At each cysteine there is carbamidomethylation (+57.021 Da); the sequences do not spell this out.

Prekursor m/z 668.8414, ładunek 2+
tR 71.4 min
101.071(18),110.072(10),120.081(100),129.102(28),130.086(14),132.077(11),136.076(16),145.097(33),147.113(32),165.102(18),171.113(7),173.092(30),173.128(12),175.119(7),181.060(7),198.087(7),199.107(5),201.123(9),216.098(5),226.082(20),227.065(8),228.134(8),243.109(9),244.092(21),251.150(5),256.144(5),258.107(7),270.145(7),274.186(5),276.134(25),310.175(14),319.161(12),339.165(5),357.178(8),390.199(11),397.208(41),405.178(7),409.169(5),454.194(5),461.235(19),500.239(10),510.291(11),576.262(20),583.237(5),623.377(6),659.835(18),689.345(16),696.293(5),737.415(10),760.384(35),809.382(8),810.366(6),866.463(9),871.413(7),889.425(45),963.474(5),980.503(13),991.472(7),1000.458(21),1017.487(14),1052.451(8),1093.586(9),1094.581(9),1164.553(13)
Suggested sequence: QDLNENLISYK
Match confidence: near certain
Elemental formula: C58H93N15O21; Theoretical neutral mass: 1335.6670 Da; Intensity explained: 38%; Bond coverage: 9 of 10; From protein: FRAS1-related extracellular matrix protein 2 (FREM2, Q5SZK8); Organism: Homo sapiens; Residues the ladder does not order: Q1-D2
Assigned peaks:
ion	m/z
a1	101.071
y1-H2O	129.102
y1-NH3	130.086
imm(Y)	136.076
y1	147.113
a2	216.098
b2-H2O	226.082
b2-NH3	227.065
b2	244.092
y2	310.175
b3-H2O	339.165
b3	357.178
y3	397.208
b4-NH3	454.194
y4	510.291
b5-NH3	583.237
y5	623.377
parent-H2O²⁺	659.835
b6-H2O	696.293
y6	737.415
b7-H2O	809.382
b7-NH3	810.366
y7	866.463
y8-NH3	963.474
y8	980.503
y9	1093.586
y9 iso1	1094.581
Another precursor seems to contribute: TAFQEALDAAGDK, charge 2, m/z 668.82; its peaks: b2 173.092, y3 319.161, y4 390.199, y5 461.235, y6 576.262, y7 689.345, y8 760.384, y9 889.425, y10 1017.487, y11 1164.553

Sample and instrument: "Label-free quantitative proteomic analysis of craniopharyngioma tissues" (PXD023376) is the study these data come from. The sample under study is from Homo sapiens. Frozen tumor tissue digested with trypsin; label-free nanoLC-MS/MS on Ultimate 3000 RSLC with EASY-Spray C18 50 cm column coupled to Q Exactive Plus, data-dependent top-15 HCD acquisition. Sample conditions: material: tumor tissue; clinical group: adamantinomatous craniopharyngioma. The proteins underwent trypsin digestion. MS instrument: Q Exactive Plus | fragmentation: HCD.